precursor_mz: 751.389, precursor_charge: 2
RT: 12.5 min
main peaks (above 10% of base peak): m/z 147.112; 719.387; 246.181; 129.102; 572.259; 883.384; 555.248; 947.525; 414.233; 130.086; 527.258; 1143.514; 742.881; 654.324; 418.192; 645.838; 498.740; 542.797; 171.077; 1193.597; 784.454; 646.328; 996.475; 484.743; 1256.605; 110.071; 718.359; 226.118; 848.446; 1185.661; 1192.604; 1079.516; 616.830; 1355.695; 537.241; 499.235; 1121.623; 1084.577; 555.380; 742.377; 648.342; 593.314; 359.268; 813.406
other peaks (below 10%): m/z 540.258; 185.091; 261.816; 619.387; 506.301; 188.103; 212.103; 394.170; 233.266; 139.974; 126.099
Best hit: STQTHVNDLM(ox)LVK
Conf.: secure, 99%
Modified residues: oxidation on M10 | Formula: C63H108N18O22S | Calculated mass: 1500.7606 Da | Share of listed intensity explained: 73% | Backbone bonds with an ion: 9 of 12 | Species: Homo sapiens | Observed mass: 1500.763 Da | Residues whose order the peaks leave open: S1-Q3, N7-D8
Peak labels:
  110.071 imm(H)
  129.102 y1-H2O
  130.086 y1-NH3
  147.112 y1
  171.077 b2-H2O
  246.181 y2
  359.268 y3
  418.192 b4
  498.740 b9(2+)
  506.301 y4
  527.258 a5
  537.241 b5-H2O
  542.797 y9(2+)
  555.248 b5
  572.259 b10(2+)
  593.314 y10(2+)
  619.387 y5
  648.342 y11-H2O(2+)
  654.324 b6
  719.387 precursor-CH4SO(2+)
  742.377 precursor-H2O(2+)
  742.881 precursor-NH3(2+)
  784.454 y7-CH4SO
  848.446 y7
  883.384 b8
  947.525 y8
  996.475 b9
  1079.516 b10-CH4SO
  1084.577 y9
  1143.514 b10
  1192.604 b11-CH4SO
  1256.605 b11

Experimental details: The material is from Homo sapiens. Precursors were fragmented using HCD.